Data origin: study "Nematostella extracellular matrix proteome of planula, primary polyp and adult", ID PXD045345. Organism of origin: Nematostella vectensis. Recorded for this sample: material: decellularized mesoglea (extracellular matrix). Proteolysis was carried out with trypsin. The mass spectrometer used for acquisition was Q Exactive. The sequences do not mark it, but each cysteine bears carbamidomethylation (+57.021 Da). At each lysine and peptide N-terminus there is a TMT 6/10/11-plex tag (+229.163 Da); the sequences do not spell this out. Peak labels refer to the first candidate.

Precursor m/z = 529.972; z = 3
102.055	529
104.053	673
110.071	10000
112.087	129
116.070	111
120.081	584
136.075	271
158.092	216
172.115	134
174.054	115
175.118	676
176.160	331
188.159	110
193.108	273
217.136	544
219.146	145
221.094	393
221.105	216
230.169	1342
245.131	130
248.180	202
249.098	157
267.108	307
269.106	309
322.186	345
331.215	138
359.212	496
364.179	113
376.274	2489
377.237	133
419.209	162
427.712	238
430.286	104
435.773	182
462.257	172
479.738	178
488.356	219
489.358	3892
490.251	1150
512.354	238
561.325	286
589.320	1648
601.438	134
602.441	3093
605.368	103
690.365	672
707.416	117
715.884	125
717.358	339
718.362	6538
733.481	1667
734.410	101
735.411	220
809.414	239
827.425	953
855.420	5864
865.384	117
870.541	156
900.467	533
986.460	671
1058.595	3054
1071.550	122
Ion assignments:
* 110.071 = immonium H
* 718.362 = b4
* 855.420 = b5
* 489.358 = y2
* 602.441 = y3
* 376.274 = y1
* 733.481 = y4
* 589.320 = b3
* 230.169 = intact tag
* 490.251 = b2
* 827.425 = a5
* 104.053 = immonium M
* 690.365 = a4
* 986.460 = b6
* 217.136 = MI-CO internal
* 102.055 = immonium E
* 359.212 = b1
* 269.106 = HM internal
* 267.108 = EH internal
* 561.325 = a3
* 435.773 = y5++
* 462.257 = a2
* 419.209 = b5-H2O++
* 249.098 = EH-H2O internal
* 870.541 = y5
* 331.215 = a1
* 245.131 = MI internal
Candidate peptides:
- EMVEHMILK (confident, 99%)
Elemental formula: C65[13C]8H124N14[15N]2O18S2; Calculated mass: 1586.8930 Da; Matched intensity: 81%; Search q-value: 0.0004